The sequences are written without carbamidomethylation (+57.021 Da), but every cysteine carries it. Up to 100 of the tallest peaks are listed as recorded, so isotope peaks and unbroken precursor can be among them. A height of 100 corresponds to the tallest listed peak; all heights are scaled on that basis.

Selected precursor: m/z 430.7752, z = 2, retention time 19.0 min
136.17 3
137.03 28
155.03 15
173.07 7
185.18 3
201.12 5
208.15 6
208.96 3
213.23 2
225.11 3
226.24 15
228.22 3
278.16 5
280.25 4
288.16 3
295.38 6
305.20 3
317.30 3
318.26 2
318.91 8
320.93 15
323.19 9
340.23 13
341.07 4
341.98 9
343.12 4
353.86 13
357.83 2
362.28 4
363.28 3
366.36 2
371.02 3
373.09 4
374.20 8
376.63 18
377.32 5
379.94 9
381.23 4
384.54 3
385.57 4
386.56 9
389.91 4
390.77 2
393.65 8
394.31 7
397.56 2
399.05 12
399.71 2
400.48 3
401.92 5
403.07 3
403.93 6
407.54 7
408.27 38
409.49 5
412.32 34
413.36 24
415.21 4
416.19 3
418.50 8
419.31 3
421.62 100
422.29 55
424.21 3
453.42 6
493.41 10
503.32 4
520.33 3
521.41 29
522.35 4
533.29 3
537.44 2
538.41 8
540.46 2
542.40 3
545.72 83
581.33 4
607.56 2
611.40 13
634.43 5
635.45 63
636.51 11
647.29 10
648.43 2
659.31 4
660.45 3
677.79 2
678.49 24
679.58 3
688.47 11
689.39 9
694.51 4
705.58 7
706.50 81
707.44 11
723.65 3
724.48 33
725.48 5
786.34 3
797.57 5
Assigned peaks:
226.24 y2 +AK[Label:13C(6)15N(2)]
340.23 y3 +N
453.42 y4 +L
581.33 y5 +Q
694.51 y6 +L
280.25 b2 +R[Label:13C(6)15N(4)]L
408.27 b3 +Q
521.41 b4 +L
635.45 b5 +N
706.50 b6 +A
353.86 b6 2+
323.19 y3-NH3
688.47 b6-H2O
493.41 a4
678.49 a6
421.62 p-H2O 2+
522.35 b4 iso1
636.51 b5 iso1
707.44 b6 iso1
Sequences that fit:
* R[Label:13C(6)15N(4)]LQLNAK[Label:13C(6)15N(2)] | 0.99
Modified residues: a heavy SILAC label on R1 and a heavy SILAC label on K7
Chemical formula: C24[13C]12H67N7[15N]6O10
Error: -0.0 ppm
Bond coverage: 6 of 6
From protein: CTP synthase (pyrG, A6QIX1)
Position in protein: 264-270
Order not shown by the fragments: none

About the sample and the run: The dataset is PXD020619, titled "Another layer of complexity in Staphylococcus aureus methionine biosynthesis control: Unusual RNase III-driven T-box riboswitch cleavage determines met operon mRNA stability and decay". Sample origin: Staphylococcus aureus subsp. aureus str. Newman. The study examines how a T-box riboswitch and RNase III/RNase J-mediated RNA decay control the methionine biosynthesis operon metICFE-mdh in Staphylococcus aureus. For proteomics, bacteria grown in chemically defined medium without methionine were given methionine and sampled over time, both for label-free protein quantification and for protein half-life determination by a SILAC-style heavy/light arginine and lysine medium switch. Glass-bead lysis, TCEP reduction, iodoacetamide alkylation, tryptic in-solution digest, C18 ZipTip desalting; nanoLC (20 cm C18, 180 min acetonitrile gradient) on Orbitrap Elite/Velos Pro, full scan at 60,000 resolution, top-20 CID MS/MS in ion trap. Digest: trypsin. Tandem mass spectra were obtained by CID. Fragment tolerance: 0.5 m/z.